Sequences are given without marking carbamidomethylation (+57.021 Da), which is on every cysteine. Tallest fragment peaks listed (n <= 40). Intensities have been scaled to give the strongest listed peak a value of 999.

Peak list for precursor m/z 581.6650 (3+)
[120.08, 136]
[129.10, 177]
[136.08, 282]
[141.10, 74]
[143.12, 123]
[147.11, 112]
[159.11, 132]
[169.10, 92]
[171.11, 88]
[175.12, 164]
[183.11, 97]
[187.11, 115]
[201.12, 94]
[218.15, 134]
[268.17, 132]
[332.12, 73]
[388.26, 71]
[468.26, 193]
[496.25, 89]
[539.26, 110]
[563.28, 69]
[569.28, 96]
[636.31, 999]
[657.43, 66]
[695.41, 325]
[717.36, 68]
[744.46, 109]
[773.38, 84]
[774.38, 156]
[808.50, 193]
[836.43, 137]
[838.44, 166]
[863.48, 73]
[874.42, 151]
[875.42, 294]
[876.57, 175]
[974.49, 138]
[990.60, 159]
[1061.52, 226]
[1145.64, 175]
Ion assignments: 175.12: y1 +R, 539.26: y5, 636.31: y6 +P, 836.43: y8 +TV, 695.41: b7, 808.50: b8 +I, 141.10: b3-H2O^2+, 990.60: b10-H2O, 143.12: internal LG-CO, 169.10: internal PA, 171.11: internal LG, 183.11: internal VT-H2O, 201.12: internal VT, 268.17: internal PAV, 136.08: Y immonium
Sequence: KLGEPAVIVTVPGSGYR, very likely, 90%
Mods: none; Elemental formula: C79H131N21O23; Backbone bonds with an ion: 6 of 16; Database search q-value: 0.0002; From protein: Transcriptional regulatory protein TcrA (tcrA1, A0ABY3YWN1); Protein positions: 200-216; Protein's organism: Streptomyces rimosus

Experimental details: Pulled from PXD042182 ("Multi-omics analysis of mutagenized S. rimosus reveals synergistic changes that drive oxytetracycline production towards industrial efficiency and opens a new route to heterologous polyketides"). The sample under study is from Streptomyces rimosus subsp. rimosus. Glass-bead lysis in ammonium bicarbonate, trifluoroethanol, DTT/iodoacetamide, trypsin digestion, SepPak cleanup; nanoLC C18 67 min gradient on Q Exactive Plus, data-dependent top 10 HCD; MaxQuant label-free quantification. Sample conditions: material: cells. Peptides were produced with trypsin as the protease. Peaks come from MaxQuant's processed lists, in which most multiply charged fragments are given as 1+.